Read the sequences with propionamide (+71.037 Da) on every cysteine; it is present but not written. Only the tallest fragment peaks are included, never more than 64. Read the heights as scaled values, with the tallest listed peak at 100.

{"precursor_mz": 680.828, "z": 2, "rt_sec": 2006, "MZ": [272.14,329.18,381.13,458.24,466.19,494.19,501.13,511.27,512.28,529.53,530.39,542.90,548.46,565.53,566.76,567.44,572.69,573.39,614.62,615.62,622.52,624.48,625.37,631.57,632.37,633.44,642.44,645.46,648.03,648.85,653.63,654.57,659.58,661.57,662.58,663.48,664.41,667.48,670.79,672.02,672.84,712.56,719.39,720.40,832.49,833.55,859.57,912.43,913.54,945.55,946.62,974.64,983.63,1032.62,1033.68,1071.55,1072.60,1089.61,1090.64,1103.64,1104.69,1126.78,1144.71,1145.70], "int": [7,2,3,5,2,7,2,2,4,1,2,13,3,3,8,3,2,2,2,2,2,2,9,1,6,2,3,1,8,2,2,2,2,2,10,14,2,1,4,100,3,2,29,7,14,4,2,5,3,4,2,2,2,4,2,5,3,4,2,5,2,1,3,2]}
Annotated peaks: 272.14 y2 | 458.24 y4 | 632.37 y5 | 719.39 y6 | 832.49 y7 | 945.55 y8 | 1032.62 y9 | 1103.64 y10 | 642.44 b6 | 1089.61 b10 | 512.28 b5-NH3 | 624.48 b6-H2O | 625.37 b6-NH3 | 1071.55 b10-H2O | 672.02 prec-H2O^2 | 633.44 y5 13C | 720.40 y6 13C | 833.55 y7 13C | 946.62 y8 13C | 1033.68 y9 13C | 1090.64 b10 13C | 1104.69 y10 13C
Plausible peptides:
1. QEASLLSCGEPR: 99%
Formula: C55H93N17O21S
Explained intensity: 62%
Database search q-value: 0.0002
Order taken from the database: Q1-E2, G9-E10, P11-R12

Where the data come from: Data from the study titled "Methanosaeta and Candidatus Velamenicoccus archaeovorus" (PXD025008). Sample details: run type: fraction series; organism: Methanosaeta and Candidatus Velamenicoccus archaeovorus (enrichment culture); material: cells; medium: methanogenic medium with limonene as carbon source; extract: 10 000 S pellet (10kS cells); fraction: gel slice 04. Digested with trypsin. For these measurements the instrument was LTQ Orbitrap Velos and fragmentation was done by CID. Expect fragment mass errors of up to 0.5 m/z.